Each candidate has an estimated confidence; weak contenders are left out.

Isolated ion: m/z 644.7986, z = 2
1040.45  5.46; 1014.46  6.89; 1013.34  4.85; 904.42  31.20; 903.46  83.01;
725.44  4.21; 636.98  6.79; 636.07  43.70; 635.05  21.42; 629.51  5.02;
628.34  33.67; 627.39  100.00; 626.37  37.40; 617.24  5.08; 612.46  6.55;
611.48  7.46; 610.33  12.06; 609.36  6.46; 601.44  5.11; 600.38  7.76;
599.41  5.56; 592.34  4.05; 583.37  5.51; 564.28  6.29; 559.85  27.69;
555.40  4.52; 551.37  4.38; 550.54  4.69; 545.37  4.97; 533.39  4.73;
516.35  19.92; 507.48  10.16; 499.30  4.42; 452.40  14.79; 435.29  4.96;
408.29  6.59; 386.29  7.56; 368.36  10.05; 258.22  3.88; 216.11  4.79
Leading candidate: GLSQPNQEC[Carbamidomethyl]QK [0.99]
Precursor error: -4.0 ppm; Explained intensity: 45%; Bonds covered: 5 of 10; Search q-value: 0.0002; Neutral mass: 1287.583 Da
Annotation: 435.29 is y3, 564.28 is y4, 903.46 is y7, 452.40 is y7^2+, 516.35 is y8^2+, 559.85 is y9^2+, 386.29 is b4, 725.44 is b7, 1013.34 is y8-H2O, 507.48 is y8-H2O^2+, 368.36 is b4-H2O, 636.07 is prec-H2O^2+, 904.42 is y7 M+1

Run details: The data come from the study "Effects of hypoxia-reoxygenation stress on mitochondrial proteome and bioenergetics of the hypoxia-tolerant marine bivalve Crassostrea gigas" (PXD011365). Species of origin: Magallana gigas. Recorded for this sample: material: gill mitochondria; extract: phosphoprotein-enriched mitochondrial proteins. The sample was digested using trypsin. The fragment scans are low resolution (about ±0.5 m/z).